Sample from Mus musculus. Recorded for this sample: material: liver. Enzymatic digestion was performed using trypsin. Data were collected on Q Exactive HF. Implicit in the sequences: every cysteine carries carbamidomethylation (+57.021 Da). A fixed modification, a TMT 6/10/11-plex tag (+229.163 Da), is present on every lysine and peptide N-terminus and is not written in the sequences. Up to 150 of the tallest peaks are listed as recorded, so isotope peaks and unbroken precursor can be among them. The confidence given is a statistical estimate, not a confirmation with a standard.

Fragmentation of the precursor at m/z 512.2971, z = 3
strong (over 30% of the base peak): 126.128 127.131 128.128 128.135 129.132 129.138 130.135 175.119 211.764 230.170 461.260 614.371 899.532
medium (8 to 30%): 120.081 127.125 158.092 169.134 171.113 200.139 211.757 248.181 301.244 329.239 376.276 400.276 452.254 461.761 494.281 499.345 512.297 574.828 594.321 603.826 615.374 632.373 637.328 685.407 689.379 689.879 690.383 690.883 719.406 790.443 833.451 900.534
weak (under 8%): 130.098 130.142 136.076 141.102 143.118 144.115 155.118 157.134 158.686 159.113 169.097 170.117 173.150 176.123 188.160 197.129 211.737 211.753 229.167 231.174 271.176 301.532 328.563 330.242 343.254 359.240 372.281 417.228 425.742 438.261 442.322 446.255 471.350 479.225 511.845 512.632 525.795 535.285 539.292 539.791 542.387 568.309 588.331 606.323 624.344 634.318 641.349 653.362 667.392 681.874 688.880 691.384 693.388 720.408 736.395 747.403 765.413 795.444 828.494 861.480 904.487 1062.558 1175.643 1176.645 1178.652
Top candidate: no reliable match